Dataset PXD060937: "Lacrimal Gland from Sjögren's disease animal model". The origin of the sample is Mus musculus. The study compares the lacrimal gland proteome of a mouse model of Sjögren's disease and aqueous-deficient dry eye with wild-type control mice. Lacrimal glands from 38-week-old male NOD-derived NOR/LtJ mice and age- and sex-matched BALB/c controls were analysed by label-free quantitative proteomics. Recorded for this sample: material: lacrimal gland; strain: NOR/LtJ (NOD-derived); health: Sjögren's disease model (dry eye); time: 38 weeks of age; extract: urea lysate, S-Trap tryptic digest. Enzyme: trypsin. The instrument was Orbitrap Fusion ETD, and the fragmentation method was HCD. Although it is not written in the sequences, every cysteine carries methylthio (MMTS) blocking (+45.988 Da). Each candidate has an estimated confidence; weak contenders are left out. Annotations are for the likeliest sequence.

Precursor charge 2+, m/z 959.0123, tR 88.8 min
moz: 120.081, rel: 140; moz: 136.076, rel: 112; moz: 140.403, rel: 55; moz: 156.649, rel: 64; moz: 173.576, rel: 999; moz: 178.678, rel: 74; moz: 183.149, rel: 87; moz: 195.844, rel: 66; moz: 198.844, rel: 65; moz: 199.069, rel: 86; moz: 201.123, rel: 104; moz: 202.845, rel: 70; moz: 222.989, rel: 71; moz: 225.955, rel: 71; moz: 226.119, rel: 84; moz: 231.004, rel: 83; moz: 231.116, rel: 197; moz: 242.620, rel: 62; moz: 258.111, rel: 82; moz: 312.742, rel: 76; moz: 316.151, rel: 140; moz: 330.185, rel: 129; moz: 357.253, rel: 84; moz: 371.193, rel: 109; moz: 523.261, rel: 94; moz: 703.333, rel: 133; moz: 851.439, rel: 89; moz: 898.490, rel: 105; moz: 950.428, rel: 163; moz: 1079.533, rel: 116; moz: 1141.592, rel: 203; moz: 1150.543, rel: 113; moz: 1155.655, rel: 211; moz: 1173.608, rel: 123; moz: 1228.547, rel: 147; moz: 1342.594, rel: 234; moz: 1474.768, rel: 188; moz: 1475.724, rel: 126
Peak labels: 357.253 y3, 898.490 y9, 1141.592 y11, 1474.768 y14, 231.116 b2, 330.185 b3, 136.076 immonium Y
Candidates, best first:
- MVVLGYINEAIDAGNPLK	90%
Modified residues: none
Chemical formula: C86H141N21O26S
Error: +1.2 ppm
Intensity explained: 20%
Cleavages seen: 6 of 17
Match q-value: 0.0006
Protein: Ras GTPase-activating-like protein IQGAP2 (Iqgap2, Q3UQ44)
Protein's organism: Mus musculus
Stretches of unproven order: M1-V2, G5-I7, N8-E9, A10-N15, P16-K18
Looks chimeric with: SLDLFNCEVTNLNAYR/2 at m/z 959.45, with 201.123 b2, 316.151 b3, 523.261 y4, 851.439 y7, 1228.547 y10, 1342.594 y11